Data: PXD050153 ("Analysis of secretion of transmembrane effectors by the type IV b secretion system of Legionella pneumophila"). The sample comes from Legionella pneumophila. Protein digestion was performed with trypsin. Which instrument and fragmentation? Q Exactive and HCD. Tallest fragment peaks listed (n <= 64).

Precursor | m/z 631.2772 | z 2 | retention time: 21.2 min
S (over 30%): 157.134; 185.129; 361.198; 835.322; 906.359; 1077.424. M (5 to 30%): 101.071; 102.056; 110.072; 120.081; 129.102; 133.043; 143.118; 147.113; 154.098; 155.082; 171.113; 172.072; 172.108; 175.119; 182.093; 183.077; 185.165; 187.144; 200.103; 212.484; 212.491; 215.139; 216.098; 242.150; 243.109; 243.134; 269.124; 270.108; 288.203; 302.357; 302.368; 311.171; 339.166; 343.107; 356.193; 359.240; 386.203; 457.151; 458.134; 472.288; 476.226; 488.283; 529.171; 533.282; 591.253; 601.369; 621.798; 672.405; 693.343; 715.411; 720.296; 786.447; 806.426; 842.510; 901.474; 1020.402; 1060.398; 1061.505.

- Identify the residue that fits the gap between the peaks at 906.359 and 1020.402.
  The gap comes to 114.043. The residue that fits is asparagine (N), residue mass 114.043.

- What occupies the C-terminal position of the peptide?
  Residue: arginine (R).

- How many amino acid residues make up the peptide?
  A total of 11 residues.

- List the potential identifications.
  ALGNADEDDWR (confident)

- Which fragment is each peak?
  157.134 = a2 | 361.198 = y2 | 1077.424 = y9 | 835.322 = y6 | 185.129 = b2 | 906.359 = y7 | 175.119 = y1 | 720.296 = y5 | 591.253 = y4 | 1020.402 = y8 | 242.150 = b3 | 172.072 = int(GN) | 1060.398 = y9-NH3 | 476.226 = y3 | 171.113 = int(LG) | 143.118 = int(LG-CO) | 339.166 = b4-NH3 | 356.193 = b4 | 102.056 = imm. E | 243.109 = int(GNA)

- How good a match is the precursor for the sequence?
  With a calculated m/z of 631.2758, the error comes to +2.2 ppm.